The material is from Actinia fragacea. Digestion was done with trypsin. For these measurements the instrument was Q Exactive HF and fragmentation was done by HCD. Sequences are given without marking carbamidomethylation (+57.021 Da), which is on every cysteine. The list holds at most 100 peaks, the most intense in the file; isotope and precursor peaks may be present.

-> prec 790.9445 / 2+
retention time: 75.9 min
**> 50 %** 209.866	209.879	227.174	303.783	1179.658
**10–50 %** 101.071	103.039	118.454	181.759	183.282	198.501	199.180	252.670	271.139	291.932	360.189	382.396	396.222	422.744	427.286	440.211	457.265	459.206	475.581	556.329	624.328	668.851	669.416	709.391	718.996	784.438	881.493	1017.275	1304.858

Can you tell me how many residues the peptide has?
The peptide is 15 residues long.

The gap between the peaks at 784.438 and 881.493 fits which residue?
Delta = 97.055; match: proline (P) (residue mass 97.053).

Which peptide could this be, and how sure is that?
ILVTEIDPINALQAA
Certainty: firm, 99%
Lower-ranked matches: none

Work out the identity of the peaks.
imm Q: 101.071
a2+: 199.180
b2+: 227.174
y3-H2O+: 271.139
internal PINA: 396.222
b4+: 427.286
internal DPIN: 440.211
internal TEID: 459.206
b5+: 556.329
b6+: 669.416
b7+: 784.438
b8+: 881.493
b11+: 1179.658

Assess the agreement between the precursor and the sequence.
That is an error of -4.9 ppm, since the calculated m/z is 790.9483.

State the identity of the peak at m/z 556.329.
Peak at m/z 556.329, assigned b5+: the first 5 residues (ILVTE), charge 1+.

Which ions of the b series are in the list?
b2, b4, b5, b6, b7, b8 and b11.

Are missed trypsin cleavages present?
None present.